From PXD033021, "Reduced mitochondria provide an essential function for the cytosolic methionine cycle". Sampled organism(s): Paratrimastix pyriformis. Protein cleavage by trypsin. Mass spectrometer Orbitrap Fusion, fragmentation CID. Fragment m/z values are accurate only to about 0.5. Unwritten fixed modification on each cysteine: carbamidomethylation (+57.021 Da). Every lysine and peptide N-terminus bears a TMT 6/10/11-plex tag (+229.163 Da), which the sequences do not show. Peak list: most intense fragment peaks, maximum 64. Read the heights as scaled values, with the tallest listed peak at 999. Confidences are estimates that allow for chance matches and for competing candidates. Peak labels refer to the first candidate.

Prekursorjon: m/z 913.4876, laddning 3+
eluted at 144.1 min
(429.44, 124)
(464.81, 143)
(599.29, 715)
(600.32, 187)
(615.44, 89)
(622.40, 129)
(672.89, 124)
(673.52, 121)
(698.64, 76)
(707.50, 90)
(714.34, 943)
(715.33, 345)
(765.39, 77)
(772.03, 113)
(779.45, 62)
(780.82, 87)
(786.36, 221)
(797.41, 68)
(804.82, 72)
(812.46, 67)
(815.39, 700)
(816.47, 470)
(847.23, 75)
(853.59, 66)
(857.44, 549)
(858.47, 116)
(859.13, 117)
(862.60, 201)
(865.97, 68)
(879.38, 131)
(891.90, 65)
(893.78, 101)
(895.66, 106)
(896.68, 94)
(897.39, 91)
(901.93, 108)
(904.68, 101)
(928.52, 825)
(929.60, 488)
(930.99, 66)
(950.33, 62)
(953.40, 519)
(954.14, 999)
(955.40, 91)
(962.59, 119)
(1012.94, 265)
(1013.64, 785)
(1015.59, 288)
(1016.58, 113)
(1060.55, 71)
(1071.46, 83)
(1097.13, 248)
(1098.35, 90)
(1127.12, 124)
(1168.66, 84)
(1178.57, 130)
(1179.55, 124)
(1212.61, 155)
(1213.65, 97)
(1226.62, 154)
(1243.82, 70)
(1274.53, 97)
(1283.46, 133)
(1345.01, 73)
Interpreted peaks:
ion	m/z
y6	714.34
b8	928.52
y5	599.29
y7	815.39
y15++ or b7	857.44
b17-H2O++	953.40
b8 13C	929.60
y7 13C	816.47
y6 13C	715.33
y9	1015.59
b18++	1012.94
b6	786.36
b15++	862.60
y5 13C	600.32
b22++ or b11-NH3	1226.62
y10	1178.57
b12++	672.89
b17++	962.59
b14-H2O++	772.03
y9 13C	1016.58
b13-H2O++	707.50
b14++	780.82
b11	1243.82
y7-H2O	797.41
b15-H2O++	853.59
Shortlist:
- ITGTALAAPAFTSQ[+0.9840]YTVTDPDVLR [0.95]
Elemental formula: C120[13C]4H197N28[15N]O40
Monoisotopic mass: 2737.4377 Da
Explained intensity: 59%
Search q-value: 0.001
Observed mass: 2737.441 Da
Order taken from the database: I1-L6, P9-F11, S13-Q14, T16-V17, P20-R24